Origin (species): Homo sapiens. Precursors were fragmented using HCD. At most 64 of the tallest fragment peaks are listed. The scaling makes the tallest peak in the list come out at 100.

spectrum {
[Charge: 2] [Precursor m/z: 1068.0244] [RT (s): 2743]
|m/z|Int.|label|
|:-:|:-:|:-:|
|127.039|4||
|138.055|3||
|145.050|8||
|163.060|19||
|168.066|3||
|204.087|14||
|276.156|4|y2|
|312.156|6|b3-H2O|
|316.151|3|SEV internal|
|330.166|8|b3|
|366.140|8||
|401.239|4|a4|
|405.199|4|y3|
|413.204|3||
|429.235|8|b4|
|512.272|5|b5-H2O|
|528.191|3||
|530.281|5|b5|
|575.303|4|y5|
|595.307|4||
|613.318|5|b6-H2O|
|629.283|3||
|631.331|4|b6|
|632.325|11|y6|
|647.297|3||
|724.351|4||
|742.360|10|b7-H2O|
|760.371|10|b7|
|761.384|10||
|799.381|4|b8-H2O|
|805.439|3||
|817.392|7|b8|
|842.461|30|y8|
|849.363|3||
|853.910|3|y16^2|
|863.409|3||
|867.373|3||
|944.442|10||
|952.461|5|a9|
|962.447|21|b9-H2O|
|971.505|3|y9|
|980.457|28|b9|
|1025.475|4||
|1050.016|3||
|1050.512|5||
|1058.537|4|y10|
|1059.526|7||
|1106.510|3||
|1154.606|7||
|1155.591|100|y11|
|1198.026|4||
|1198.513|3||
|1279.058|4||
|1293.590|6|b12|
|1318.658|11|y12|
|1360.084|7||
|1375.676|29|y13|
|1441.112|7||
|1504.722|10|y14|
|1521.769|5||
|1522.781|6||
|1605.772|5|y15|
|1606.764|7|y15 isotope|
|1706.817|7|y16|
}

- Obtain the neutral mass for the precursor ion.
  The neutral mass is 2134.034 Da, from (m/z − 1.00728) × 2.

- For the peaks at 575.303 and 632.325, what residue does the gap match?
  Observed 57.022, residue mass 57.021, matched to glycine (G).

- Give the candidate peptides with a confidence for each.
  LSEVTTEGYPSEPLGGLEQ[Deamidated]K [very high]

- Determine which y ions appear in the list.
  y2, y3, y5, y6, y8, y9, y10, y11, y12, y13, y14, y15 and y16.

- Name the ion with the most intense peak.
  The m/z 1155.591 peak is y11, meaning the last 11 residues (PSEPLGGLEQK), charge 1+.

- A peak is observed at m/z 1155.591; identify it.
  At m/z 1155.591 the ion is y11, which denotes the last 11 residues (PSEPLGGLEQK), charge 1+.